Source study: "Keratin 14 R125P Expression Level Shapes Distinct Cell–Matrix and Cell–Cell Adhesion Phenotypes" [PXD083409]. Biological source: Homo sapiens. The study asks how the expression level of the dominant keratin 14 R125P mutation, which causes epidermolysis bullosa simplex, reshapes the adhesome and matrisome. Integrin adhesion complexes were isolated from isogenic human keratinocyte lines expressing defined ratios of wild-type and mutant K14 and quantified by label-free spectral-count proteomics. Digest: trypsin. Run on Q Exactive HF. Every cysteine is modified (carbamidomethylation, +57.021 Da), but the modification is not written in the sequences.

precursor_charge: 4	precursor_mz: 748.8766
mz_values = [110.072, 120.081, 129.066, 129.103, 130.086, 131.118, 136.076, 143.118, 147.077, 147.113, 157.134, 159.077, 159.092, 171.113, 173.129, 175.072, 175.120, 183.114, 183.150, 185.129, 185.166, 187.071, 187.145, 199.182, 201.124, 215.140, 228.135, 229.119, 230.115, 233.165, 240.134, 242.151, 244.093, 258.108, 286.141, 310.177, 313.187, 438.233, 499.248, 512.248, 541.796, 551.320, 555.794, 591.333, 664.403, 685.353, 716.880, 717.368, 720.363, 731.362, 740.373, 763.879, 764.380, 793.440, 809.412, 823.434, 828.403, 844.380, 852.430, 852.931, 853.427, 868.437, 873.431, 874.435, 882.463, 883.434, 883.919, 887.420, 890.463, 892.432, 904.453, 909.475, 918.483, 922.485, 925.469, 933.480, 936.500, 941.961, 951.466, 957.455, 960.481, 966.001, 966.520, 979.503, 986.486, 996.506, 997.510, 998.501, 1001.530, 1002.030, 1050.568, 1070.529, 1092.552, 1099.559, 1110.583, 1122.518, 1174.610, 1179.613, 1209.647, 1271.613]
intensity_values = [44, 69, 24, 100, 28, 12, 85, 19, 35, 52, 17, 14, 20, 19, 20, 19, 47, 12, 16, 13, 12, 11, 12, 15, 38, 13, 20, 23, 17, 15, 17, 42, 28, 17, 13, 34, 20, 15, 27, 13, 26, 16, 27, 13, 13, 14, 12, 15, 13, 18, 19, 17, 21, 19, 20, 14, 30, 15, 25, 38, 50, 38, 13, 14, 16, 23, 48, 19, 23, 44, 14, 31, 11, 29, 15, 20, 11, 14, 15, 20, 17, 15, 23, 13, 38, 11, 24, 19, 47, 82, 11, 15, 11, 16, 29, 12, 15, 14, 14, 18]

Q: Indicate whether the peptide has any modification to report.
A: Nope.

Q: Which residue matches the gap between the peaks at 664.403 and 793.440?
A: Measured gap 129.037 versus residue mass 129.043: a match to glutamate (E).

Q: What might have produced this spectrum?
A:
1. SSSIHKLEDLVQESMEEKEELLQYK 99%

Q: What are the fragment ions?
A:
110.072,H immonium
129.103,y1-H2O+
130.086,y1-NH3+
136.076,Y immonium
147.077,a2+
147.113,y1+
175.072,b2+
244.093,b3-H2O+
310.177,y2+
438.233,y3+
499.248,b9++
512.248,b5+
551.320,y4+
555.794,b10++
664.403,y5+
720.363,y11++
763.879,y12++
764.380,y12++ isotope
793.440,y6+
828.403,y13++
852.430,b22+++
873.431,y21+++
882.463,b8+
883.434,y14-H2O++
883.919,y14-NH3++
892.432,y14++
922.485,y7+
941.961,y15++
979.503,b9-H2O+
997.510,b9+
998.501,y16++
1050.568,y8+
1092.552,b10-H2O+
1110.583,b10+
1179.613,y9+
1209.647,b11+

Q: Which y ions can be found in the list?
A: y1, y2, y3, y4, y5, y6, y7, y8, y9, y11, y12, y13, y14, y15, y16 and y21.